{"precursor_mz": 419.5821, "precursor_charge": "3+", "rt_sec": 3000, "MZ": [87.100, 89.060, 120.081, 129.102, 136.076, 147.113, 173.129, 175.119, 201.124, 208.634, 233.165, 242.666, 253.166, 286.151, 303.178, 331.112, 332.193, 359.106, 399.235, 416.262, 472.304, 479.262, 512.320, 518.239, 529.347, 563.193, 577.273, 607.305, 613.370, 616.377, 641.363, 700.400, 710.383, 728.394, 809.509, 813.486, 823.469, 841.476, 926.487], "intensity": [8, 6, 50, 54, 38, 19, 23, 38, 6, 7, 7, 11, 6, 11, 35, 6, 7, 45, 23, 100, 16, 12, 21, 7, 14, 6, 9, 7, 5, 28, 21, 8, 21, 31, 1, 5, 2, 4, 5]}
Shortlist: {"LRELESILQR": "99%"}
Modified residues: none; Chemical formula: C54H97N17O17; Calculated monoisotopic mass: 1255.7248 Da; Precursor error: -0.3 ppm; Backbone bonds with an ion: 7 of 9; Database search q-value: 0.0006; Source protein: Homeobox protein Rhox5 (Rhox5, P52651); Position in protein: 129-138; Order not shown by the fragments: L1-E3
Assignments:
- y3, 416.262
- y1, 175.119
- y2, 303.178
- b6, 728.394
- y5, 616.377
- b3, 399.235
- internal SI-CO, 173.129
- b6-H2O, 710.383
- b4, 512.320
- b5, 641.363
- y4, 529.347
- y2-NH3, 286.151
- a6, 700.400
- y3++, 208.634
- b2-NH3, 253.166
- internal SI, 201.124
- a5, 613.370
- a7, 813.486
- b7, 841.476
- b7-H2O, 823.469

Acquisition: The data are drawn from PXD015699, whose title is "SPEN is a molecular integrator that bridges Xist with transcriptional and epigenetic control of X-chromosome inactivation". Sample: Mus musculus. Sample conditions: material: nuclear extract; extract: GFP-trap immunoprecipitate. Protease used: trypsin. Note that the data were acquired on Q Exactive HF-X with HCD fragmentation.